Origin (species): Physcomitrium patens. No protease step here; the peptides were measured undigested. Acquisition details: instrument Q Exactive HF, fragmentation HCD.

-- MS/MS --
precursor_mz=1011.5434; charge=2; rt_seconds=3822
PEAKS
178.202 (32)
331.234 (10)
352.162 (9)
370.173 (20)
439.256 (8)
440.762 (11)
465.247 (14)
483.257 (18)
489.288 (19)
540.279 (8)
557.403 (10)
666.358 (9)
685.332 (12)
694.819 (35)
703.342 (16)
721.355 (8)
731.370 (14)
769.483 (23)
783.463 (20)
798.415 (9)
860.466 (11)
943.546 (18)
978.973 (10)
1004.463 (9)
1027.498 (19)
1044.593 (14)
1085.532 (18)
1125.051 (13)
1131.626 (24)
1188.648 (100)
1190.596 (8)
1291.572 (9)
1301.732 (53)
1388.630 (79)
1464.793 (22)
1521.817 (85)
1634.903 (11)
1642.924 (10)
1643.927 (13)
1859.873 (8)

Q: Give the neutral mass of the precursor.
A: Evaluating 2 × (m/z − 1.00728) gives 2021.072 Da.

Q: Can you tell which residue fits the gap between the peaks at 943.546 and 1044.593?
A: A residue mass of 101.048, that of threonine (T), matches the observed gap of 101.047.

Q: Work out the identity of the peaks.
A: y3 +AIK at 331.234; y5 +LL at 557.403; y7 +PD at 769.483; y9 +SS at 943.546; y10 +T at 1044.593; y11 +S at 1131.626; y12 +G at 1188.648; y13 +L at 1301.732; y14 +Y at 1464.793; y15 +G at 1521.817; y16 +I at 1634.903; b8 at 721.355; b5-18 at 370.173; b6-18 at 483.257; b7-18 at 540.279; b8-18 at 703.342; internal PDLL at 439.256

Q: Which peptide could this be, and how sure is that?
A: GGATTIGYLGSTSSPDLLAIK
Match confidence: near certain, 99%

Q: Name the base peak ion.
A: m/z 1188.648 is assigned as y12, that is, the last 12 residues (GSTSSPDLLAIK), charge 1+.